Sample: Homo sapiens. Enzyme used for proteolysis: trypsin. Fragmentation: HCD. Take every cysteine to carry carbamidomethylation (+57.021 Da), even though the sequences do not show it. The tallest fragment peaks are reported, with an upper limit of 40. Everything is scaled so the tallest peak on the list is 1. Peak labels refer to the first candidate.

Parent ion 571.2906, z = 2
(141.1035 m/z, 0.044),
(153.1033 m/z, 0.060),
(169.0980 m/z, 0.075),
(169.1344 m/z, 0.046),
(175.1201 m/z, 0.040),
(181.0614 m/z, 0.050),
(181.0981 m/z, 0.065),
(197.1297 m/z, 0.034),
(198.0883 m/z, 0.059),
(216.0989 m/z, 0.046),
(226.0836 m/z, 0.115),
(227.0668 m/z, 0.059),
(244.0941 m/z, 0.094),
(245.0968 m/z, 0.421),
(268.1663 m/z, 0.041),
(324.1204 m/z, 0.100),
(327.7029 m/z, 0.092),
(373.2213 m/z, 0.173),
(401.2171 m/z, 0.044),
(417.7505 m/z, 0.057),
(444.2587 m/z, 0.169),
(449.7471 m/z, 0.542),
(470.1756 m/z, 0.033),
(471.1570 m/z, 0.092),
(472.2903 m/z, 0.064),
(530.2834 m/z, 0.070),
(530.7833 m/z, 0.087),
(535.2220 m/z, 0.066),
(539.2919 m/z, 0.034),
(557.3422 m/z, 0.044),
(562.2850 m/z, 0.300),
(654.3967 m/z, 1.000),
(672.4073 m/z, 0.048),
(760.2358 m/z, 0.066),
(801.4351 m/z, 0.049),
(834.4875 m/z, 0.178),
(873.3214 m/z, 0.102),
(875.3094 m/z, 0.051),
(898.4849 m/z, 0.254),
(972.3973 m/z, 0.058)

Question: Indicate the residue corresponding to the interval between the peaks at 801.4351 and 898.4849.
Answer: Delta = 97.0498; match: proline (P) (residue mass 97.0528).

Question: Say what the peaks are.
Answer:
141.1035 AP-CO internal
169.0980 AP internal
175.1201 y1+
216.0989 a2+
226.0836 b2-H2O+
227.0668 b2-NH3+
244.0941 b2+
245.0968 PM[Oxidation] internal
324.1204 b3-NH3+
327.7029 y6++
373.2213 y3+
401.2171 y7++
417.7505 y8-CH4SO++
444.2587 y4+
449.7471 y8++
470.1756 b4-H2O+
471.1570 b4-NH3+
539.2919 prec-CH4SO++
557.3422 y5+
562.2850 prec-H2O++
654.3967 y6+
801.4351 y7+
834.4875 y8-CH4SO+
898.4849 y8+

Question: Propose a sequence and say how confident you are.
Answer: {"QDPM[Oxidation]PLAPTR": "near certain, 99%"}

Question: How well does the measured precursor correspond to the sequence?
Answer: Theoretical m/z = 571.2871, thus error = +6.0 ppm.